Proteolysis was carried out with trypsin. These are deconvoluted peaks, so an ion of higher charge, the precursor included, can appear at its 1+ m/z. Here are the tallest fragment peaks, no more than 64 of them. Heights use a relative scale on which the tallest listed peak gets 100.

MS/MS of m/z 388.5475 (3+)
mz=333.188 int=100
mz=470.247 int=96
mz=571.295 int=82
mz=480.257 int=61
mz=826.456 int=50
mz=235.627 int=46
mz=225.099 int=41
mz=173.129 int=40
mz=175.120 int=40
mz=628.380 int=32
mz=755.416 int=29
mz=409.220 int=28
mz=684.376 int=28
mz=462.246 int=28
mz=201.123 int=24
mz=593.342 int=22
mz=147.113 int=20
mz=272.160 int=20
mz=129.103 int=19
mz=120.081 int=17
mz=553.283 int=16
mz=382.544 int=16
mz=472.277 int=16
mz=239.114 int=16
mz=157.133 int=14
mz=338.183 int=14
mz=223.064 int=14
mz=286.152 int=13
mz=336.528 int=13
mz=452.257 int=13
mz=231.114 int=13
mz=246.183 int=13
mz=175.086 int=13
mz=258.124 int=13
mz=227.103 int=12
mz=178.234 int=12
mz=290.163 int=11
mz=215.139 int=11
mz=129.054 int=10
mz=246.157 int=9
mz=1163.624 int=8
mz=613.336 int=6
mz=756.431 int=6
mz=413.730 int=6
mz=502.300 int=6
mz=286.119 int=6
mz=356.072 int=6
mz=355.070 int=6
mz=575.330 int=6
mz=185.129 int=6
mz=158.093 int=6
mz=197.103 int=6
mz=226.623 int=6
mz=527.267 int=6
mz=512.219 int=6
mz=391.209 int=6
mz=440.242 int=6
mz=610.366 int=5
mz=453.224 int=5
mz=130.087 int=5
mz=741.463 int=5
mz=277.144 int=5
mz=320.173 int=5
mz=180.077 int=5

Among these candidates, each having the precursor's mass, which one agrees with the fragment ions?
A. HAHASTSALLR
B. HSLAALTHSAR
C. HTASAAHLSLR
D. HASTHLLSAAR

Chosen: B (HSLAALTHSAR).

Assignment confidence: 99%
Peak identities: 175.120 [y1] | 246.157 [y2] | 333.188 [y3] | 470.247 [y4] | 235.627 [y4++] | 571.295 [y5] | 286.152 [y5++] | 684.376 [y6] | 755.416 [y7] | 826.456 [y8] | 413.730 [y8++] | 225.099 [b2] | 338.183 [b3] | 409.220 [b4] | 480.257 [b5] | 593.342 [b6] | 158.093 [y1-NH3] | 453.224 [y4-NH3] | 226.623 [y4-H2O++] | 553.283 [y5-H2O] | 277.144 [y5-H2O++] | 320.173 [b3-H2O] | 391.209 [b4-H2O] | 462.246 [b5-H2O] | 575.330 [b6-H2O] | 197.103 [a2] | 382.544 [p-H2O+++] | 1163.624 [p] | 157.133 [internal-LA-CO] | 173.129 [internal-SL-CO] | 185.129 [internal-LA] | 201.123 [internal-SL] | 215.139 [internal-LT] | 239.114 [internal-TH] | 272.160 [internal-SLA]